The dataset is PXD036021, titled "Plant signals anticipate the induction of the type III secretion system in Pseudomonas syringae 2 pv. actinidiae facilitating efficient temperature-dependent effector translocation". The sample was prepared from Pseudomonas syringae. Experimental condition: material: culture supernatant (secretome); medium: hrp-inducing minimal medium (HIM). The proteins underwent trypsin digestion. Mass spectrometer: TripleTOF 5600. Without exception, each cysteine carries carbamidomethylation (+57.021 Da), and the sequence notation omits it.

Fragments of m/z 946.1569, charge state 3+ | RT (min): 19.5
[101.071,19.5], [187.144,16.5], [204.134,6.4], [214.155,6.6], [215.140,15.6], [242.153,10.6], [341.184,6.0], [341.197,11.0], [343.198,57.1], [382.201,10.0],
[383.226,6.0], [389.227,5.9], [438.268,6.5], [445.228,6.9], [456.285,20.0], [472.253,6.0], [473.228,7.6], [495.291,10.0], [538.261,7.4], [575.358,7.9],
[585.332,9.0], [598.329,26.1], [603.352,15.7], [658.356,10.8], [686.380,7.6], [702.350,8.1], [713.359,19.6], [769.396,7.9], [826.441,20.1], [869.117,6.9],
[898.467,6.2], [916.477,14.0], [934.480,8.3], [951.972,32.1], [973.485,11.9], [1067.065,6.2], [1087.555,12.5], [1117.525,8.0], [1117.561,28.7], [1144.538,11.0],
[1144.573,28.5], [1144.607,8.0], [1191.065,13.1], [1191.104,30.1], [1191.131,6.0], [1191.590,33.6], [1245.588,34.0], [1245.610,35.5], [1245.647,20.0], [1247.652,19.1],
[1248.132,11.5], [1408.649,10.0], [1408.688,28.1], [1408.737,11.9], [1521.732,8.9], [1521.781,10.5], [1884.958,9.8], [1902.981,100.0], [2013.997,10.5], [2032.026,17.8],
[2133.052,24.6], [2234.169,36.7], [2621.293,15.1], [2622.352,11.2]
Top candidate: TLQLFTTEPGVQLYTGNFLDGSIHGK
Chance of being right: 99%
Other candidates: n/a
Modified residues: none
Precursor error: +1.6 ppm
Share of listed intensity explained: 67%
Cleavages seen: 17 of 25
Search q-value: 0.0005
Matched peaks:
* 101.07 = immonium Q
* 187.14 = a(2)
* 204.13 = y(2)
* 215.14 = b(2)
* 341.20 = y(3)
* 343.20 = b(3)
* 438.27 = b(4)-H2O
* 456.29 = b(4)
* 495.29 = int(PGVQL)
* 575.36 = a(5)
* 585.33 = b(5)-H2O
* 598.33 = y(6)
* 603.35 = b(5)
* 658.36 = int(PGVQLY)
* 686.38 = b(6)-H2O
* 713.36 = y(7)
* 826.44 = y(8)
* 916.48 = b(8)-H2O
* 934.48 = b(8)
* 951.97 = y(18)^2
* 1087.56 = y(10)
* 1117.56 = y(21)^2
* 1144.57 = y(11)
* 1191.10 = y(22)^2
* 1245.61 = y(12)
* 1247.65 = y(23)^2
* 1408.69 = y(13)
* 1521.78 = y(14)
* 1884.96 = y(18)-H2O
* 1902.98 = y(18)
* 2014.00 = y(19)-H2O
* 2032.03 = y(19)
* 2133.05 = y(20)
* 2622.35 = y(24)